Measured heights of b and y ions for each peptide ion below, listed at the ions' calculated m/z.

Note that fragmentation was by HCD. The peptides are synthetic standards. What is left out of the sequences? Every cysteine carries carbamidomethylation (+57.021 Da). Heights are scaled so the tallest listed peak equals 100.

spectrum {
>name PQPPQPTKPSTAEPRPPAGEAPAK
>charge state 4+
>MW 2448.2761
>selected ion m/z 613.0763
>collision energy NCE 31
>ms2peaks
147.113 / 26 "y1"
218.150 / 7 "y2"
226.119 / 100 "b2"
258.145 / 2 "y5^2"
315.203 / 42 "y3"
323.171 / 25 "b3"
370.701 / 3 "y8^2"
386.240 / 18 "y4"
419.227 / 11 "y9^2"
420.224 / 5 "b4"
525.942 / 5 "y16^3"
529.785 / 2 "b10^2"
538.286 / 3 "b15^3"
545.804 / 45 "y11^2"
548.283 / 7 "b5"
568.641 / 2 "y17^3"
610.325 / 3 "y12^2"
634.674 / 11 "y19^3"
643.341 / 3 "y7"
645.844 / 5 "y13^2"
696.367 / 7 "y14^2"
709.711 / 12 "y21^3"
712.367 / 2 "b21^3"
739.884 / 10 "y15^2"
740.394 / 18 "y8"
742.062 / 94 "y22^3"
746.383 / 6 "b7"
788.410 / 43 "y16^2"
837.446 / 14 "y9"
852.457 / 4 "y17^2"
902.981 / 3 "y18^2"
951.508 / 23 "y19^2"
1090.600 / 5 "y11"
}

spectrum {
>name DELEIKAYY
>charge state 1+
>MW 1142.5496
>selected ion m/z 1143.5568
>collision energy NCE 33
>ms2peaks
182.081 / 1 "y1"
245.077 / 48 "b2"
345.145 / 7 "y2"
358.161 / 58 "b3"
416.182 / 1 "y3"
487.203 / 100 "b4"
544.277 / 33 "y4"
600.288 / 17 "b5"
657.361 / 7 "y5"
728.383 / 2 "b6"
786.403 / 2 "y6"
799.420 / 47 "b7"
899.487 / 1 "y7"
962.483 / 10 "b8"
}

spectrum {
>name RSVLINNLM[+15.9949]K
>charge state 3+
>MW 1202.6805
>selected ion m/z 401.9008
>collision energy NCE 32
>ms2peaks
147.113 / 7 "y1"
244.140 / 5 "b2"
294.148 / 15 "y2"
343.209 / 46 "b3"
407.232 / 7 "y3"
456.293 / 100 "b4"
521.275 / 6 "y4"
569.377 / 11 "b5"
635.318 / 12 "y5"
683.420 / 4 "b6"
748.402 / 2 "y6"
797.463 / 2 "b7"
}

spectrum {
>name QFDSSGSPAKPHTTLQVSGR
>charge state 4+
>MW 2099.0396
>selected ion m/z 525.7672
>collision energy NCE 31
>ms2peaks
175.119 / 9 "y1"
209.624 / 4 "y4^2"
232.140 / 9 "y2"
273.653 / 3 "y5^2"
276.134 / 6 "b2"
319.172 / 67 "y3"
330.195 / 5 "y6^2"
418.241 / 89 "y4"
464.597 / 35 "y13^3"
493.607 / 7 "y14^3"
499.773 / 7 "y9^2"
512.615 / 8 "y15^3"
518.923 / 3 "b15^3"
541.625 / 21 "y16^3"
546.299 / 74 "y5"
548.299 / 35 "y10^2"
570.636 / 19 "y17^3"
608.978 / 19 "y18^3"
622.247 / 3 "b6"
647.865 / 15 "y12^2"
659.383 / 40 "y6"
696.391 / 100 "y13^2"
739.907 / 9 "y14^2"
760.431 / 31 "y7"
768.418 / 20 "y15^2"
777.881 / 4 "b15^2"
811.934 / 17 "y16^2"
855.450 / 8 "y17^2"
861.479 / 17 "y8"
912.964 / 3 "y18^2"
998.538 / 5 "y9"
1095.591 / 30 "y10"
}

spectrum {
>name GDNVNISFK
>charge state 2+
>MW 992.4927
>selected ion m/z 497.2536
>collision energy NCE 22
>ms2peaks
147.113 / 16 "y1"
173.056 / 21 "b2"
287.099 / 29 "b3"
294.181 / 14 "y2"
381.213 / 46 "y3"
386.167 / 20 "b4"
411.229 / 30 "y7^2"
468.743 / 4 "y8^2"
494.297 / 24 "y4"
500.210 / 4 "b5"
608.340 / 100 "y5"
613.294 / 7 "b6"
700.326 / 3 "b7"
707.409 / 39 "y6"
821.452 / 38 "y7"
847.394 / 2 "b8"
}

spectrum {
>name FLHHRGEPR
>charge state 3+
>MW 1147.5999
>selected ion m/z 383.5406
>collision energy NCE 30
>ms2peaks
175.119 / 32 "y1"
261.160 / 4 "b2"
272.172 / 100 "y2"
307.672 / 8 "y5^2"
376.202 / 60 "y6^2"
398.219 / 6 "b3"
444.731 / 98 "y7^2"
458.236 / 10 "y4"
501.273 / 38 "y8^2"
614.337 / 1 "y5"
}

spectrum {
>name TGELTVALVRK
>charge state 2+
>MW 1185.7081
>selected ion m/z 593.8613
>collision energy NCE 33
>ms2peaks
147.113 / 42 "y1"
159.076 / 56 "b2"
288.119 / 100 "b3"
303.214 / 10 "y2"
393.763 / 8 "y7^2"
401.203 / 26 "b4"
402.282 / 13 "y3"
450.305 / 15 "y8^2"
502.251 / 11 "b5"
514.827 / 8 "y9^2"
515.366 / 20 "y4"
543.338 / 14 "y10^2"
586.404 / 82 "y5"
601.319 / 7 "b6"
672.356 / 7 "b7"
685.472 / 52 "y6"
785.440 / 7 "b8"
786.520 / 90 "y7"
899.604 / 27 "y8"
}

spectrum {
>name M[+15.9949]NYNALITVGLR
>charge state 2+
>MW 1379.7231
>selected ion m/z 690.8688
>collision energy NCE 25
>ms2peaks
175.119 / 14 "y1"
262.086 / 60 "b2"
288.203 / 6 "y2"
345.224 / 57 "y3"
425.149 / 42 "b3"
444.293 / 22 "y4"
539.192 / 17 "b4"
545.341 / 100 "y5"
610.229 / 36 "b5"
658.425 / 69 "y6"
723.313 / 17 "b6"
771.509 / 65 "y7"
836.397 / 17 "b7"
842.546 / 45 "y8"
937.445 / 4 "b8"
956.589 / 81 "y9"
1036.513 / 7 "b9"
1093.535 / 2 "b10"
1119.652 / 45 "y10"
1206.619 / 2 "b11"
1233.695 / 8 "y11"
}

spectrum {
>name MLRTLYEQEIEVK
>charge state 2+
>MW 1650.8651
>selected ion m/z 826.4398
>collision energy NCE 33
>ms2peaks
147.113 / 52 "y1"
245.132 / 4 "b2"
246.181 / 65 "y2"
375.224 / 16 "y3"
401.233 / 10 "b3"
454.239 / 8 "b7^2"
488.308 / 16 "y4"
502.281 / 4 "b4"
518.268 / 21 "b8^2"
582.790 / 42 "b9^2"
615.365 / 13 "b5"
617.350 / 5 "y5"
639.332 / 6 "b10^2"
703.853 / 7 "b11^2"
704.378 / 4 "y11^2"
745.409 / 4 "y6"
760.920 / 2 "y12^2"
778.428 / 22 "b6"
874.452 / 3 "y7"
907.471 / 32 "b7"
1035.529 / 29 "b8"
1037.515 / 4 "y8"
1150.599 / 2 "y9"
1164.572 / 100 "b9"
1251.647 / 5 "y10"
1277.656 / 27 "b10"
1406.698 / 85 "b11"
1505.767 / 17 "b12"
}